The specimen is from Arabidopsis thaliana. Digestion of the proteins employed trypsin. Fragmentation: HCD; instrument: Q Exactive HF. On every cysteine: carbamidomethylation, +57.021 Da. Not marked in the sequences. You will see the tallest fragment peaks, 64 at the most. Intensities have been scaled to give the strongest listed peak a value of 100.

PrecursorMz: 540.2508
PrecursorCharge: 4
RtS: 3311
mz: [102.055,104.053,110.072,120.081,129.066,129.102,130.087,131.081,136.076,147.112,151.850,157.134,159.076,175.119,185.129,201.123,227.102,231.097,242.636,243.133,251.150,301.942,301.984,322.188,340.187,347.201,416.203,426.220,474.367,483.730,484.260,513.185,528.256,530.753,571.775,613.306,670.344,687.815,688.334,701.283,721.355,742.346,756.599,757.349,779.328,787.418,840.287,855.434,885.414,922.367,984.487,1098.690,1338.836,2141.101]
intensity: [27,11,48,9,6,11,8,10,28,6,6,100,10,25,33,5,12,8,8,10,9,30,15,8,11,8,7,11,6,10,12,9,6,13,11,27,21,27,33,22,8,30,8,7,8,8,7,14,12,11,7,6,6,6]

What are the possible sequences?
ALADRNDEMSAELEEHATR
Chance of being right: 0.99
Other possibilities: none

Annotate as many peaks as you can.
* 175.12 = y1
* 347.20 = y3
* 484.26 = y4
* 242.64 = y4++
* 613.31 = y5
* 742.35 = y6
* 855.43 = y7
* 984.49 = y8
* 528.26 = y9++
* 571.78 = y10++
* 185.13 = b2
* 885.41 = b8
* 483.73 = y8-H2O++
* 157.13 = a2
* 131.08 = internal SA-CO
* 159.08 = internal SA
* 243.13 = internal EL
* 102.06 = Imm-E
* 104.05 = Imm-M
* 110.07 = Imm-H